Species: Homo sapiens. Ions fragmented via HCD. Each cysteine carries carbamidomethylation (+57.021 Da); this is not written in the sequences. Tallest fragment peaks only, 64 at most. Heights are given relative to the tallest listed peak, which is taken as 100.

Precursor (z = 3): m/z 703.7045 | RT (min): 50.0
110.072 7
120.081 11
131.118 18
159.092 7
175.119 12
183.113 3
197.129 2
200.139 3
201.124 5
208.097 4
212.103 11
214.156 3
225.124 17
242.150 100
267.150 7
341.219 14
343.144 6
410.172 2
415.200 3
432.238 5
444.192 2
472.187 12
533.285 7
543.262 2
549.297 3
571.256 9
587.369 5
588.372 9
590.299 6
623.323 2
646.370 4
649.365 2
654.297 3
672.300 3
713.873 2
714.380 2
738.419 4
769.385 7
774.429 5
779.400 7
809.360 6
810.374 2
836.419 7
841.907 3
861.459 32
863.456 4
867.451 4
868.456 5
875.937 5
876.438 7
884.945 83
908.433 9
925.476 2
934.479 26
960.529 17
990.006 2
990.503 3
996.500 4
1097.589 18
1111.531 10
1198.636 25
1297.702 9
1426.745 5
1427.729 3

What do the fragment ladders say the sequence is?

The neutral mass calculated from the precursor m/z 703.7045 and charge 3+ is 2108.092 Da.

y ladder as read from the C-terminus, with water plus a proton (19.018) as the base:
y1 175.119: +156.101 = R
y3 432.238: +257.119 = a gap that could be A + W, or E + K, or E + Q
y4 533.285: +101.047 = T
y5 646.370: +113.085 = L/I
y6 774.429: +128.059 = Q
y7 861.459: +87.030 = S
y8 960.529: +99.070 = V
y9 1097.589: +137.060 = H
y10 1198.636: +101.047 = T
y11 1297.702: +99.066 = V
y12 1426.745: +129.043 = E
What remains between the final y ion and the whole peptide (MH+)? 682.35 = an unread stretch

b series, read from the N-terminus, beginning at a proton (1.007):
b2 242.150: +241.143 = a gap that could be L/I + Q
b3 341.219: +99.069 = V

Across the two ladders, b 341.219 to the complement of y 1426.745: 342.14 = an unread stretch

Combined: [241.143 Da]V[342.14 Da]EVTHVSQLT[257.119 Da]R. These steps give only the mass of each gap. Each L may be isoleucine.

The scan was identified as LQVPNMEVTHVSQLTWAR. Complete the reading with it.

LQ weighs 241.143, for the gap of 241.143.
PNM weighs 342.136, for the gap of 342.14.
WA weighs 257.116, for the gap of 257.119.
Total: 2108.084 Da calculated, 2108.092 Da from the precursor.

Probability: 0.99
Fragment annotation: 110.07 (imm(H)) | 159.09 (imm(W)) | 175.12 (y1) | 183.11 (internal VT-H2O) | 197.13 (internal VP) | 201.12 (internal VT) | 212.10 (internal PN) | 214.16 (a2) | 225.12 (b2-NH3) | 242.15 (b2) | 341.22 (b3) | 343.14 (internal PNM) | 432.24 (y3) | 472.19 (internal PNME) | 533.29 (y4) | 549.30 (y9 2+) | 571.26 (internal PNMEV) | 590.30 (y15 3+) | 623.32 (y16 3+) | 646.37 (y5) | 672.30 (internal PNMEVT) | 713.87 (y12 2+) | 714.38 (y12 2+ isotope) | 774.43 (y6) | 779.40 (y13 2+) | 836.42 (y14 2+) | 861.46 (y7) | 875.94 (y15-H2O 2+) | 876.44 (y15-NH3 2+) | 884.95 (y15 2+) | 925.48 (y16-H2O 2+) | 934.48 (y16 2+) | 960.53 (y8) | 1097.59 (y9) | 1198.64 (y10) | 1297.70 (y11) | 1426.75 (y12)